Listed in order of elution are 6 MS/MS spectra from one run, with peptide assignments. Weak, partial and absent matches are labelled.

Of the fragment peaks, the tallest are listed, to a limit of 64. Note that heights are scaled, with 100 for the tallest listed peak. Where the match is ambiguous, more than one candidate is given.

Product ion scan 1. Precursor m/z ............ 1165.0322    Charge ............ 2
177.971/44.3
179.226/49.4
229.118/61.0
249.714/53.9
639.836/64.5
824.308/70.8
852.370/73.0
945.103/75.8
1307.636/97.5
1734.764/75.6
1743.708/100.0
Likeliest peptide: unidentified
Neutral mass: 2328.050 Da

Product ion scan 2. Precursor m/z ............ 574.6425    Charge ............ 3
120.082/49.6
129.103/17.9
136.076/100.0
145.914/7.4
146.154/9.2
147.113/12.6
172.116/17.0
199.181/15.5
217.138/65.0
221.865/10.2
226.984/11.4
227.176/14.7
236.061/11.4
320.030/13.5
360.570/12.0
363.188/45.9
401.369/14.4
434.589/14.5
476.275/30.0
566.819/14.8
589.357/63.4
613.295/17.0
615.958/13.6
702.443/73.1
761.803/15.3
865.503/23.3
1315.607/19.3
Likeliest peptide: no peptide assigned
Neutral mass: 1720.906 Da

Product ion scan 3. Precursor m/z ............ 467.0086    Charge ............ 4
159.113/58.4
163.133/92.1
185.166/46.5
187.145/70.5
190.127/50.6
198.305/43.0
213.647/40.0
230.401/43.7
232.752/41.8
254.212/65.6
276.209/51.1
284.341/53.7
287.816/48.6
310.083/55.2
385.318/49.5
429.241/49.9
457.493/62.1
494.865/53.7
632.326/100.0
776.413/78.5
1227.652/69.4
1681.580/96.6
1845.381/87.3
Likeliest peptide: not identified
Neutral mass: 1864.005 Da

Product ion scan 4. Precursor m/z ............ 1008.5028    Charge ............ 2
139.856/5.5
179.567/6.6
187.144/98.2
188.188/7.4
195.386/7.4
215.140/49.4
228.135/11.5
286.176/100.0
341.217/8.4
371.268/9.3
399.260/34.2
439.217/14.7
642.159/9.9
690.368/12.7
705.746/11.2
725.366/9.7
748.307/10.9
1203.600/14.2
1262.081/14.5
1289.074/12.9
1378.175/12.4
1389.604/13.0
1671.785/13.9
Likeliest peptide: unassigned
Neutral mass: 2014.991 Da

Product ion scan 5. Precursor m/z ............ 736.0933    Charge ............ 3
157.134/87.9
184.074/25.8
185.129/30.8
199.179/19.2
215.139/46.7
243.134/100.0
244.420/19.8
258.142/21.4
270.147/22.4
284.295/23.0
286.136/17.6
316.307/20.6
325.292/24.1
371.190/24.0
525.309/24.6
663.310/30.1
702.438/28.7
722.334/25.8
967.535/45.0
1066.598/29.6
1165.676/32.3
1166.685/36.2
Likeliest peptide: not identified
Neutral mass: 2205.258 Da

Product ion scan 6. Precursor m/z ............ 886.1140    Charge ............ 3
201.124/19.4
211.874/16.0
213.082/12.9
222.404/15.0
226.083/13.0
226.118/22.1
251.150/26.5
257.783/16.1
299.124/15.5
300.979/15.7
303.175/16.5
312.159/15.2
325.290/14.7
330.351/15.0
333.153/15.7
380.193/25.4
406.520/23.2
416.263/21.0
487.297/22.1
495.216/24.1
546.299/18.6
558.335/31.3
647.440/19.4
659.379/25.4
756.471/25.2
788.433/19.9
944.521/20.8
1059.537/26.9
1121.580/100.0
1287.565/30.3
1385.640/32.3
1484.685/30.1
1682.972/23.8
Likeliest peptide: unassigned
Neutral mass: 2655.320 Da

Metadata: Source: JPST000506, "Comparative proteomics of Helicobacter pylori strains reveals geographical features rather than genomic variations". Conditions of this sample: organism: Helicobacter pylori. The digest was prepared with trypsin.